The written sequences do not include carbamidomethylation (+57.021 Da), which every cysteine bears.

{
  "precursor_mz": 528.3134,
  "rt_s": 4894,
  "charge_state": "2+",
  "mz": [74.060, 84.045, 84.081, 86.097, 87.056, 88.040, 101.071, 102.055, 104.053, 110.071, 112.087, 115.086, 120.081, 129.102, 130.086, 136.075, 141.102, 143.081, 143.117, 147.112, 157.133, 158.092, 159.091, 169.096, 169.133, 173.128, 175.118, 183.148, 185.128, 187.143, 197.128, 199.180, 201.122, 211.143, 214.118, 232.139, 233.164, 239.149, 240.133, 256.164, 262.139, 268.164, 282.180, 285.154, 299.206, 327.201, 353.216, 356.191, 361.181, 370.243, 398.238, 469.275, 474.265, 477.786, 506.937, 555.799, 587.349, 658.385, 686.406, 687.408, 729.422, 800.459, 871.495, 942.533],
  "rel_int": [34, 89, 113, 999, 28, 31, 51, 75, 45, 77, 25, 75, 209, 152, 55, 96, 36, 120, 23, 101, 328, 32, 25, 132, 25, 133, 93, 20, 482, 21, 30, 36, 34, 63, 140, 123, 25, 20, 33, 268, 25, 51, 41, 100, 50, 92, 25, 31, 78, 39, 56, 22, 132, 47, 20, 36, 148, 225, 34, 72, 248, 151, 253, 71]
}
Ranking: {"LAAAAALLEGR": 0.99}
Mods: none; Formula: C46H82N14O14; Intensity explained: 69%; Cleavages seen: 10 of 10; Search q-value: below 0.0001; Precursor neutral mass: 1054.612 Da
Interpreted peaks:
m/z 84.045: Imm-E-H2O
m/z 86.097: Imm-L/I
m/z 102.055: Imm-E
m/z 112.087: Imm-R-NH3
m/z 115.086: int AA-CO
m/z 143.081: int AA
m/z 157.133: a2
m/z 158.092: y1-NH3
m/z 175.118: y1
m/z 185.128: b2
m/z 214.118: int AAA
m/z 232.139: y2
m/z 256.164: b3
m/z 285.154: int AAAA
m/z 299.206: a4
m/z 327.201: b4
m/z 361.181: y3
m/z 370.243: a5
m/z 398.238: b5
m/z 469.275: b6
m/z 474.265: y4
m/z 587.349: y5
m/z 658.385: y6
m/z 729.422: y7
m/z 800.459: y8
m/z 871.495: y9
m/z 942.533: y10

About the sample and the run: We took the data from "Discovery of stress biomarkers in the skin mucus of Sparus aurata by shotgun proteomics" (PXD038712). Species of origin: Sparus aurata. Recorded for this sample: material: skin mucus; treatment: hypoxia. Digestion protease: trypsin. The mass spectrometer used for acquisition was Q Exactive.